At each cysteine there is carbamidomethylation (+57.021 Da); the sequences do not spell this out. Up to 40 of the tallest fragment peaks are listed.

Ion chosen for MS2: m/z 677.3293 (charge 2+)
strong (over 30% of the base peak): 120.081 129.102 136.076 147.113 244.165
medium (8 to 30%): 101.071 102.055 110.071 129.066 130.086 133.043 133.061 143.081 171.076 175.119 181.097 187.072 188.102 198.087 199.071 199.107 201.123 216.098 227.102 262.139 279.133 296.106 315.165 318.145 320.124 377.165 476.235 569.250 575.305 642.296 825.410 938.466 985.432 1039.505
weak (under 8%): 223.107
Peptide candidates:
1. NTVTGENLQSYK - fairly confident
Mods: none | Elemental formula: C57H92N16O22 | Calculated monoisotopic mass: 1352.6572 Da | Mass error: -9.7 ppm | Matched intensity: 45% | Source protein: CLASP_N domain-containing protein (A0A3Q0KPP7) | Protein positions: 298-309 | Protein's organism: Schistosoma mansoni | Measured neutral mass: 1352.644 Da
Identified fragments: y1 (147.11); y8 (938.47); y9 (1039.51); b2 (216.10); b3 (315.17); y1-H2O (129.10); y1-NH3 (130.09); b2-H2O (198.09); b2-NH3 (199.07); a2 (188.10); imm(Q) (101.07); imm(E) (102.06); imm(Y) (136.08)

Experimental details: Taxon: Schistosoma mansoni. Conditions of this sample: material: male posterior third (back end); time: adult, 45 days after mouse infection; sex: male. The digest was prepared with trypsin.